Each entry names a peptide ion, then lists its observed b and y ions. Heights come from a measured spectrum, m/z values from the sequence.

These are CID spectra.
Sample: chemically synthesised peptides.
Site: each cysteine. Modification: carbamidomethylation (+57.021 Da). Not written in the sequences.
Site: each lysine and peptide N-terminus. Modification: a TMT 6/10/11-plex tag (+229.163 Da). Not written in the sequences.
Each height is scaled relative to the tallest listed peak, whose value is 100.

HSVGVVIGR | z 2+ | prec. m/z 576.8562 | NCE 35
[175.119, 18] "y1"
[232.140, 4] "y2"
[272.184, 4] "y5²⁺"
[305.679, 2] "b4²⁺"
[345.224, 16] "y3"
[350.229, 2] "y7²⁺"
[355.213, 24] "b5²⁺"
[367.229, 35] "b1"
[393.745, 16] "y8²⁺"
[404.748, 25] "b6²⁺"
[444.293, 7] "y4"
[454.261, 16] "b2"
[461.290, 3] "b7²⁺"
[489.800, 7] "b8²⁺"
[543.361, 14] "y5"
[553.330, 27] "b3"
[600.383, 30] "y6"
[610.351, 13] "b4"
[699.451, 25] "y7"
[709.419, 35] "b5"
[786.483, 100] "y8"
[808.488, 44] "b6"
[921.572, 18] "b7"
[978.593, 46] "b8"

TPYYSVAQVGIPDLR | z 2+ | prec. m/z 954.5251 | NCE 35
[288.203, 48] "y2"
[331.218, 26] "b1"
[500.283, 25] "y4"
[591.334, 11] "b3"
[613.367, 3] "y5"
[659.362, 2] "y12²⁺"
[670.388, 26] "y6"
[754.397, 20] "b4"
[769.457, 16] "y7"
[789.420, 3] "y14²⁺"
[841.429, 15] "b5"
[897.515, 13] "y8"
[940.498, 13] "b6"
[968.552, 25] "y9"
[1011.535, 15] "b7"
[1067.621, 11] "y10"
[1139.593, 25] "b8"
[1154.653, 28] "y11"
[1238.662, 31] "b9"
[1295.683, 20] "b10"
[1317.716, 11] "y12"
[1408.767, 46] "b11"
[1480.779, 3] "y13"
[1577.832, 100] "y14"
[1620.847, 54] "b13"
[1733.931, 5] "b14"

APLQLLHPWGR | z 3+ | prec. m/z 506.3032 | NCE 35
[175.119, 2] "y1"
[232.140, 2] "y2"
[258.140, 5] "y4²⁺"
[301.207, 7] "b1"
[326.669, 18] "y5²⁺"
[383.211, 2] "y6²⁺"
[398.260, 2] "b2"
[418.220, 5] "y3"
[439.753, 2] "y7²⁺"
[511.344, 12] "b3"
[515.273, 100] "y4"
[608.851, 5] "y10²⁺"
[639.403, 41] "b4"
[643.385, 2] "b9²⁺"
[652.331, 53] "y5"
[671.895, 3] "b10²⁺"
[752.487, 32] "b5"
[765.415, 12] "y6"
[865.571, 52] "b6"
[878.500, 5] "y7"
[1002.630, 1] "b7"

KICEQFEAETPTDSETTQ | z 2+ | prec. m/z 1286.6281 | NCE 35
[565.246, 1] "y5"
[587.428, 14] "b1"
[680.273, 1] "y6"
[700.512, 10] "b2"
[781.321, 1] "y7"
[797.421, 34] "b9²⁺"
[847.945, 33] "b10²⁺"
[860.543, 13] "b3"
[878.374, 44] "y8"
[896.471, 2] "b11²⁺"
[946.995, 6] "b12²⁺"
[979.421, 21] "y9"
[989.585, 19] "b4"
[1004.509, 100] "b13²⁺"
[1048.025, 12] "b14²⁺"
[1108.464, 3] "y10"
[1112.546, 40] "b15²⁺"
[1117.644, 24] "b5"
[1163.070, 19] "b16²⁺"
[1179.501, 5] "y11"
[1213.594, 22] "b17²⁺"
[1264.712, 19] "b6"
[1308.544, 2] "y12"
[1393.755, 59] "b7"
[1455.612, 1] "y13"
[1464.792, 39] "b8"
[1583.671, 1] "y14"
[1593.835, 88] "b9"
[1694.882, 97] "b10"
[1892.983, 3] "b12"
[1985.828, 1] "y17"

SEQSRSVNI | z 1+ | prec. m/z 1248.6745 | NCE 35
[446.245, 24] "b2"
[574.303, 24] "b3"
[588.346, 15] "y5"
[661.335, 28] "b4"
[675.378, 5] "y6"
[803.437, 100] "y7"
[817.437, 40] "b5"
[904.469, 15] "b6"
[932.480, 8] "y8"
[1003.537, 17] "b7"
[1117.580, 84] "b8"

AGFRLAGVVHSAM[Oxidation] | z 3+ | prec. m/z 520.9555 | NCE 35
[166.053, 8] "y1"
[231.094, 7] "y4²⁺"
[237.090, 8] "y2"
[280.628, 3] "y5²⁺"
[301.207, 12] "b1"
[324.122, 12] "y3"
[330.163, 2] "y6²⁺"
[331.203, 7] "b4²⁺"
[358.229, 10] "b2"
[387.745, 3] "b5²⁺"
[394.192, 3] "y8²⁺"
[423.263, 5] "b6²⁺"
[450.734, 25] "y9²⁺"
[451.774, 10] "b7²⁺"
[501.308, 57] "b8²⁺"
[505.297, 43] "b3"
[528.785, 3] "y10²⁺"
[550.843, 67] "b9²⁺"
[560.250, 8] "y5"
[602.319, 55] "y11²⁺"
[619.372, 100] "b10²⁺"
[630.830, 5] "y12²⁺"
[659.318, 2] "y6"
[661.398, 5] "b4"
[662.888, 48] "b11²⁺"
[698.407, 48] "b12²⁺"
[716.340, 2] "y7"
[787.377, 5] "y8"
[845.519, 2] "b6"
[900.461, 2] "y9"
[1100.678, 3] "b9"

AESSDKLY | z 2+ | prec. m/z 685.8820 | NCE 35
[295.165, 1] "y2"
[301.207, 11] "b1"
[427.745, 1] "y5²⁺"
[430.250, 19] "b2"
[471.261, 7] "y6²⁺"
[517.282, 7] "b3"
[538.803, 50] "b6²⁺"
[595.345, 74] "b7²⁺"
[604.314, 32] "b4"
[652.423, 94] "y3"
[719.341, 100] "b5"
[767.450, 5] "y4"
[854.482, 9] "y5"
[941.514, 26] "y6"
[1070.557, 15] "y7"

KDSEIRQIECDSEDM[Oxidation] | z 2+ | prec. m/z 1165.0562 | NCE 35
[587.428, 4] "b1"
[702.455, 27] "b2"
[714.932, 2] "b8²⁺"
[770.816, 3] "y12²⁺"
[779.454, 10] "b9²⁺"
[789.487, 1] "b3"
[859.469, 2] "b10²⁺"
[871.846, 3] "y14²⁺"
[916.982, 100] "b11²⁺"
[918.530, 13] "b4"
[960.498, 2] "b12²⁺"
[1025.020, 17] "b13²⁺"
[1031.614, 3] "b5"
[1082.533, 87] "b14²⁺"
[1187.715, 2] "b6"
[1298.499, 1] "y10"
[1315.773, 1] "b7"
[1411.583, 3] "y11"
[1428.858, 2] "b8"
[1557.900, 3] "b9"
[1627.657, 11] "y13"

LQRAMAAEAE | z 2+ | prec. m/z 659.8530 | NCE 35
[219.098, 2] "y2"
[343.254, 3] "b1"
[415.249, 3] "b5²⁺"
[450.768, 9] "b6²⁺"
[471.313, 3] "b2"
[486.287, 16] "b7²⁺"
[488.729, 2] "y9²⁺"
[550.808, 100] "b8²⁺"
[586.326, 43] "b9²⁺"
[627.414, 5] "b3"
[698.451, 1] "b4"
[829.492, 3] "b5"
[848.393, 2] "y8"
[900.529, 4] "b6"
[971.566, 6] "b7"
[976.452, 5] "y9"
[1100.608, 7] "b8"
[1171.646, 2] "b9"